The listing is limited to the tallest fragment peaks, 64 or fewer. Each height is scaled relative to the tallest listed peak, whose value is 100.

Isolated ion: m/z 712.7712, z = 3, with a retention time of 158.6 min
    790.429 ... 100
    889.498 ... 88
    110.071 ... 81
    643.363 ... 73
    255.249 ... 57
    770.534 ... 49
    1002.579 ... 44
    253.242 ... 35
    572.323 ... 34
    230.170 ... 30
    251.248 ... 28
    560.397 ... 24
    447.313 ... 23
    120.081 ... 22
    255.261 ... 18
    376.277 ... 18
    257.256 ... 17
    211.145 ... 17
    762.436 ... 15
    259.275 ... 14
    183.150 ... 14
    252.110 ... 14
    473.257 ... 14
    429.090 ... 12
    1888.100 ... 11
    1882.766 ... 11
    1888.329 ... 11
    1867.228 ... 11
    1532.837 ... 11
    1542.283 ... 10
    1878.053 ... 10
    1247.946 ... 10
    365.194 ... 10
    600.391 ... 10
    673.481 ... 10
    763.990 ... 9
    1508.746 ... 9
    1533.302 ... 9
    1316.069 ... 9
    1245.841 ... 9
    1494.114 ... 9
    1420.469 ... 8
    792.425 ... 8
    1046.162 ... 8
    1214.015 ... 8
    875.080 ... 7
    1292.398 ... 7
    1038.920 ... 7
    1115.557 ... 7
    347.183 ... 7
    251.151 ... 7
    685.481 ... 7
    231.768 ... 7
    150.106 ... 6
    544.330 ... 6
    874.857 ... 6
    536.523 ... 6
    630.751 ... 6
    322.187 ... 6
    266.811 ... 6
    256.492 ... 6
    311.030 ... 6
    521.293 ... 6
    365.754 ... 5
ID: (tmt)-NEVAFVIHNLPIIAK(tmt)
Confidence in the match: 99%
Not ruled out: none found
Formula: C95[13C]8H168N22[15N]2O24; Monoisotopic mass: 2135.2872 Da; Mass error: +2.1 ppm; Explained intensity: 60%; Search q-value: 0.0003; Protein's organism: Cyprinodon variegatus
Peak identities: [(110.071, "immonium H"), (120.081, "immonium F"), (183.150, "int. LP-CO"), (211.145, "int. LP"), (230.170, "intact tag"), (251.151, "int. IH"), (252.110, "int. HN"), (365.194, "int. IHN"), (376.277, "y1"), (447.313, "y2"), (473.257, "b2"), (544.330, "a3"), (560.397, "y3"), (572.323, "b3"), (643.363, "b4"), (673.481, "y4"), (762.436, "a5"), (770.534, "y5"), (790.429, "b5"), (889.498, "b6"), (1002.579, "b7")]

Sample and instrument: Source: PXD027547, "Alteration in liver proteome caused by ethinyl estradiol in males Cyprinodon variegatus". Taxon: Cyprinodon variegatus. Protease for the digest: trypsin. The instrument in this experiment was LTQ Orbitrap Elite.